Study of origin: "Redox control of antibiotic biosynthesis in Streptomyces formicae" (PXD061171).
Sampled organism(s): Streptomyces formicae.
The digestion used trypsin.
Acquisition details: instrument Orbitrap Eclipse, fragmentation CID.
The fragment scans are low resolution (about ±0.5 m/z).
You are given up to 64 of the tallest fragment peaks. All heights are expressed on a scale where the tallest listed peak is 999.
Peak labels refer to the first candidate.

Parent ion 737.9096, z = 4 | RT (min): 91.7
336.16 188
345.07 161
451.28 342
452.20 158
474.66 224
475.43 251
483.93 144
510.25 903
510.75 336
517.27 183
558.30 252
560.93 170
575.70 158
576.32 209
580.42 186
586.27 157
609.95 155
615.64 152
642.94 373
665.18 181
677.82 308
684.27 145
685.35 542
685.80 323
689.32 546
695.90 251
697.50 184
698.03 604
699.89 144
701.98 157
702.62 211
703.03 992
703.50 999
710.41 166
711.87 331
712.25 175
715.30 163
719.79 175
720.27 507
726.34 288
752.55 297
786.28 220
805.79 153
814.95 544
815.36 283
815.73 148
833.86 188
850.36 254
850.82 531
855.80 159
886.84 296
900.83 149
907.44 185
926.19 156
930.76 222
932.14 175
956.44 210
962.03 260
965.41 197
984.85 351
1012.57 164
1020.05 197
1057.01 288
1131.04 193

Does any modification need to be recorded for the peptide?
Yes, it is modified: a TMTpro tag on the N-terminus, carbamidomethylation on C2 and a TMTpro tag on K22.

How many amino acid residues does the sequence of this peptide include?
It contains 22 residues.

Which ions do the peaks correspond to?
{"451.28": "y1+", "510.75": "y6++", "689.32": "y3+ or b11++", "752.55": "b4+", "786.28": "y11++ or b13++", "814.95": "y12++", "850.82": "y13++", "900.83": "b15++", "907.44": "y5+", "1057.01": "b18++"}

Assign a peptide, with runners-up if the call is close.
[TMTpro]-SC[Carbamidomethyl]VTLTALVAGGHLDELAFHTK[TMTpro]
Assignment confidence: 99%

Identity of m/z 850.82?
Ion y13++ is the peak at m/z 850.82: the last 13 residues (AGGHLDELAFHTK), charge 2+.

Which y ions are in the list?
y1, y5, y6, y12 and y13.

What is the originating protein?
Decarboxylase (KY5_6653, A0A291QIY7), residues 354 to 375.